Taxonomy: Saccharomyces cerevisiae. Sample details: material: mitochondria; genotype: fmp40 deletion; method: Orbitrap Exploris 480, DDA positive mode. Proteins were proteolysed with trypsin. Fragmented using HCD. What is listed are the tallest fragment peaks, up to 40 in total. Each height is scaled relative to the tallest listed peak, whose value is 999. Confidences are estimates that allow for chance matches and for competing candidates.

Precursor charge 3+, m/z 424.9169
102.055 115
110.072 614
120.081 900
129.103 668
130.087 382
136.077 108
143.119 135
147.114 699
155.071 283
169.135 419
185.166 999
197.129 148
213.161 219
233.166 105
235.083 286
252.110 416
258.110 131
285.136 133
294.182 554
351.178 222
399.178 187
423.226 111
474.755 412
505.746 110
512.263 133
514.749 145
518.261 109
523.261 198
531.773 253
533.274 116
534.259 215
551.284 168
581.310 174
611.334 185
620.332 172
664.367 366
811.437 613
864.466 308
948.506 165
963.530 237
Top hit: PVIVIDRFEGK (65%)
Neutral mass: 1271.729 Da
Fragment assignments: 102.06 -> imm. E, 120.08 -> imm. F, 129.10 -> y1-H2O, 130.09 -> y1-NH3, 147.11 -> y1, 169.14 -> a2, 197.13 -> b2, 864.47 -> y7, 963.53 -> y8